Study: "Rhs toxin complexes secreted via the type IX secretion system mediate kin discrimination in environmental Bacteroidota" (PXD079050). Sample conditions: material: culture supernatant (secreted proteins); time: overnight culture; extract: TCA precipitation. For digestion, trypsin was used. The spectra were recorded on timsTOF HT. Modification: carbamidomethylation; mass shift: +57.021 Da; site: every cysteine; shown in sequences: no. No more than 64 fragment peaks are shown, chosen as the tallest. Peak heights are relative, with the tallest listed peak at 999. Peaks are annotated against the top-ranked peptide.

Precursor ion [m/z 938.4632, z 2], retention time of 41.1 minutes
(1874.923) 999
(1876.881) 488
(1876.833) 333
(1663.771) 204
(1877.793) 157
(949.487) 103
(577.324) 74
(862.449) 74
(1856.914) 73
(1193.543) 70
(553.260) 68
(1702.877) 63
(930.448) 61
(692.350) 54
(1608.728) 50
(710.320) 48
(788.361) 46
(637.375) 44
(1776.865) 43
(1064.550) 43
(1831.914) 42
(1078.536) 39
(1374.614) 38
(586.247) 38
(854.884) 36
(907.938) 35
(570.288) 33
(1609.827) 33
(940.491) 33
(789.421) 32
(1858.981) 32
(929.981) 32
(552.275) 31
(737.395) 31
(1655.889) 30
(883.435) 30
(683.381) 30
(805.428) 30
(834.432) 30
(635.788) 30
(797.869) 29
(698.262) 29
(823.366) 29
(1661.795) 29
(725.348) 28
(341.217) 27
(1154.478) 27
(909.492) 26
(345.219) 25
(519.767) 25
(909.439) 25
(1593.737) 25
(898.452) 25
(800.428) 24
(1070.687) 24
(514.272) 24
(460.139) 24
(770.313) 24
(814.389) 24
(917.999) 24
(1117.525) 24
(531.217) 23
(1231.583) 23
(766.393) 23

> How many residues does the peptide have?
Its length is 18 residues.

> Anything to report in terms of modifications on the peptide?
Yes, the peptide carries deamidation on Q9.

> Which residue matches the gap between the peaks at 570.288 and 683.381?
Gap of 113.093 observed, consistent with residue mass 113.084 for leucine or isoleucine (L/I).

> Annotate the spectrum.
b6-H2O at 552.275, b6-NH3 at 553.260, b6 at 570.288, y5 at 577.324, b7 at 683.381, y6 at 692.350, y15-NH3^2 at 788.361, y7 at 805.428, y16-H2O^2 at 823.366, y8 at 862.449, b9-H2O at 909.439, y9 at 949.487, y10 at 1078.536, y11 at 1193.543, y16 at 1663.771, y17 at 1776.865

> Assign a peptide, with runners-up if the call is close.
1. VLANDGLDQ(+0.98)SGIDSLTEK (very strong)

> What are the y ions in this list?
y5, y6, y7, y8, y9, y10, y11, y16 and y17.

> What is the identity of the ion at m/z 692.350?
Peak at m/z 692.350, assigned y6: the last 6 residues (DSLTEK), charge 1+.

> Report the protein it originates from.
3-phosphoglycerate dehydrogenase (D1632_09050, A0A3M7LE32), residues 3 to 20 (not unique: other genes encoding it, 1).

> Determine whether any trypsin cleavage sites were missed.
It has none.